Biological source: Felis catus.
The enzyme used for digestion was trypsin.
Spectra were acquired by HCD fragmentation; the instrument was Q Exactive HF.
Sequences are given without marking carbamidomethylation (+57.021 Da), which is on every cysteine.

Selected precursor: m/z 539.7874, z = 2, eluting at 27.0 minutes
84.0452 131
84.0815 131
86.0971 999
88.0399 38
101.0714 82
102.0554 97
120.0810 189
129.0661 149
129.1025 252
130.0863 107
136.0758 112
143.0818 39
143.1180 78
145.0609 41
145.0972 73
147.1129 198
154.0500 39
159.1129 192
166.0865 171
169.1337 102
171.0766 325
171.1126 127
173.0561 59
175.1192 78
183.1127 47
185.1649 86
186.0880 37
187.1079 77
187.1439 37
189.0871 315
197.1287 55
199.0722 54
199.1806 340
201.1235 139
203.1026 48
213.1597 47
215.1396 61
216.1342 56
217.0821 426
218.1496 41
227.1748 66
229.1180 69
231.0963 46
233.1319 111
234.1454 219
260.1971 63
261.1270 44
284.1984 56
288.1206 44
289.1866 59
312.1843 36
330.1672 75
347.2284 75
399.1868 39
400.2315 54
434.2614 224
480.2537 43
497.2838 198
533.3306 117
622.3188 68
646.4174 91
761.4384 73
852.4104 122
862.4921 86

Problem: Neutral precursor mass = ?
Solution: Computed: 1077.560 Da. Method: (m/z − 1.00728) × 2.

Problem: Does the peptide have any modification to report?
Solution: No modification to report.

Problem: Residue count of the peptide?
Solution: It has 10 residues.

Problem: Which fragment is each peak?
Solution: 84.0815 imm(K-NH3) | 86.0971 imm(L/I) | 88.0399 imm(D) | 129.1025 y1-H2O | 130.0863 y1-NH3 | 147.1129 y1 | 189.0871 a2 | 199.0722 b2-H2O | 216.1342 y2-H2O | 217.0821 b2 | 234.1454 y2 | 330.1672 internal-TDL | 347.2284 y3 | 434.2614 y4 | 480.2537 y9-H2O^2 | 533.3306 y5 | 646.4174 y6 | 761.4384 y7 | 862.4921 y8

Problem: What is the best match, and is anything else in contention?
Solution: TDTDLVSLSK (prob. 99%)

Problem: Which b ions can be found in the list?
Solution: b2.